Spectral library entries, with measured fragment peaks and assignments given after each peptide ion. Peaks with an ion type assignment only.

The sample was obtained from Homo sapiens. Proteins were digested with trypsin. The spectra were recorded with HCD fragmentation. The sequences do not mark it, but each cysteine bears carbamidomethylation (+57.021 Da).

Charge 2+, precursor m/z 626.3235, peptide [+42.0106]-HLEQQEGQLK
Mz: 110.0704; ab: 16; id: imm(H)
Mz: 129.1021; ab: 51; id: y1-H2O+
Mz: 130.0856; ab: 23; id: y1-NH3+
Mz: 147.1121; ab: 29; id: y1+
Mz: 152.0816; ab: 100; id: a1+
Mz: 180.0758; ab: 16; id: b1+
Mz: 260.1974; ab: 24; id: y2+
Mz: 265.1661; ab: 29; id: a2+
Mz: 275.1503; ab: 22; id: b2-H2O+
Mz: 293.1603; ab: 68; id: b2+
Mz: 422.2065; ab: 19; id: b3+
Mz: 428.2456; ab: 10; id: y4-NH3+
Mz: 550.2687; ab: 15; id: b4+
Mz: 574.3230; ab: 15; id: y5+
Mz: 617.3149; ab: 86; id: parent-H2O++
Mz: 678.3300; ab: 18; id: b5+
Mz: 702.3909; ab: 10; id: y6+
Mz: 807.3800; ab: 15; id: b6+
Mz: 830.4452; ab: 11; id: y7+
Mz: 864.3941; ab: 11; id: b7+
Mz: 959.4749; ab: 61; id: y8+
Mz: 1072.5634; ab: 37; id: y9+
Confidence: 99%

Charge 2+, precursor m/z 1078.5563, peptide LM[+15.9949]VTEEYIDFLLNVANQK
Mz: 120.0815; ab: 12; id: imm(F)
Mz: 129.1027; ab: 13; id: y1-H2O+
Mz: 136.0764; ab: 16; id: imm(Y)
Mz: 197.1288; ab: 7; id: b2-CH4SO+
Mz: 213.0884; ab: 12; id: int TE-H2O
Mz: 219.1172; ab: 10; id: int M[+15.9949]V-CO
Mz: 228.1352; ab: 9; id: int LN
Mz: 231.0992; ab: 8; id: int TE
Mz: 243.1101; ab: 8; id: int NQ
Mz: 247.1111; ab: 12; id: int M[+15.9949]V
Mz: 257.1629; ab: 11; id: y2-H2O+
Mz: 258.1460; ab: 31; id: y2-NH3+
Mz: 261.1288; ab: 100; id: b2+
Mz: 296.1979; ab: 9; id: b3-CH4SO+
Mz: 360.1432; ab: 9; id: int TEE
Mz: 360.1982; ab: 13; id: b3+
Mz: 372.1902; ab: 31; id: y3-NH3+
Mz: 389.2174; ab: 64; id: y3+
Mz: 460.2542; ab: 73; id: y4+
Mz: 559.3224; ab: 30; id: y5+
Mz: 673.3677; ab: 85; id: y6+
Mz: 786.4518; ab: 41; id: y7+
Mz: 899.5417; ab: 14; id: y8+
Mz: 1046.6058; ab: 11; id: y9+
Mz: 1161.6318; ab: 12; id: y10+
Mz: 1274.7108; ab: 27; id: y11+
Confidence: 99%

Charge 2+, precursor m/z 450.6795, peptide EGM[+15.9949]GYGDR
Mz: 136.0759; ab: 12; id: imm(Y)
Mz: 158.0925; ab: 10; id: y1-NH3+
Mz: 169.0611; ab: 8; id: b2-H2O+
Mz: 175.1192; ab: 63; id: y1+
Mz: 187.0715; ab: 6; id: b2+
Mz: 290.1465; ab: 7; id: y2+
Mz: 316.0964; ab: 48; id: b3-H2O+
Mz: 330.1416; ab: 8; id: y3-NH3+
Mz: 347.1676; ab: 81; id: y3+
Mz: 373.1181; ab: 12; id: b4-H2O+
Mz: 510.2311; ab: 30; id: y4+
Mz: 567.2523; ab: 100; id: y5+
Mz: 650.2859; ab: 8; id: y6-CH4SO+
Mz: 707.3120; ab: 8; id: y7-CH4SO+
Confidence: 99%